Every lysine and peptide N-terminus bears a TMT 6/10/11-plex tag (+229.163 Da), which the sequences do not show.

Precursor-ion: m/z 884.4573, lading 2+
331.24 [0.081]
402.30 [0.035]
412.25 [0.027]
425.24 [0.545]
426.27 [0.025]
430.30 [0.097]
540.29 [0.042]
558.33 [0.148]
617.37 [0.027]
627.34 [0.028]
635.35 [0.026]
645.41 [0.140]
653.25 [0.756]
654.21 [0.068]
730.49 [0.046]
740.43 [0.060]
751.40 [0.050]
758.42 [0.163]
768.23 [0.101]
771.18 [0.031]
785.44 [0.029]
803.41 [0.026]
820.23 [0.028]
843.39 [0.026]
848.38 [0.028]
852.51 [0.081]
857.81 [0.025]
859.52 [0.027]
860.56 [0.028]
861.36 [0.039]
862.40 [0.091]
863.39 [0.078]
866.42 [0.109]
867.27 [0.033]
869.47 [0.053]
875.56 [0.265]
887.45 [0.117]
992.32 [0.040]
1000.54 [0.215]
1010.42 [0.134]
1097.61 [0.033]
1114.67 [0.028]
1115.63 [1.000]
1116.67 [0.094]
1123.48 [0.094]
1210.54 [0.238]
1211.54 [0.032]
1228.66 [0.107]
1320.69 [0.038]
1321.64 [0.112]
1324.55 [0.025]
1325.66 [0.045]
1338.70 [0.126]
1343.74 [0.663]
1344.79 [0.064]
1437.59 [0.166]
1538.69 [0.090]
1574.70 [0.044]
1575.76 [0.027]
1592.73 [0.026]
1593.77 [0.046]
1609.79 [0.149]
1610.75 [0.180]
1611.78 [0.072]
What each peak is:
- y(3), 425.24
- y(5), 653.25
- y(6), 768.23
- y(8), 1010.42
- y(9), 1123.48
- y(10), 1210.54
- y(11), 1338.70
- y(12), 1437.59
- b(1), 331.24
- b(2), 430.30
- b(3), 558.33
- b(4), 645.41
- b(5), 758.42
- b(6), 887.45
- b(7), 1000.54
- b(8), 1115.63
- b(9), 1228.66
- b(10), 1343.74
- b(12), 1593.77
- y(5)-H2O, 635.35
- y(8)-H2O, 992.32
- y(11)-H2O, 1320.69
- y(11)-NH3, 1321.64
- b(2)-H2O, 412.25
- b(4)-H2O, 627.34
- b(5)-H2O, 740.43
- b(6)-H2O, 869.47
- b(8)-H2O, 1097.61
- b(10)-H2O, 1325.66
- a(2), 402.30
- a(4), 617.37
- a(5), 730.49
- a(6), 859.52
- parent-H2O++, 875.56
- y(3) M+1, 426.27
- y(5) M+1, 654.21
- b(8) M+1, 1116.67
- y(10) M+1, 1211.54
- b(10) M+1, 1344.79
Likeliest peptide: TVQSLEIDLDSM(+31.99)R
Est. probability: 85%
Calculated mass: 1766.8923 Da; Precursor error: +4.4 ppm; Bond coverage: 11 of 12; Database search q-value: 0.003; Measured neutral mass: 1766.900 Da

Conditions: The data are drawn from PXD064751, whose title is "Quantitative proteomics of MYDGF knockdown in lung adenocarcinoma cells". The sample originates from Homo sapiens. Protease for the digest: trypsin. Instrument: Orbitrap Fusion Lumos, CID. Fragment tolerance: 0.5 m/z.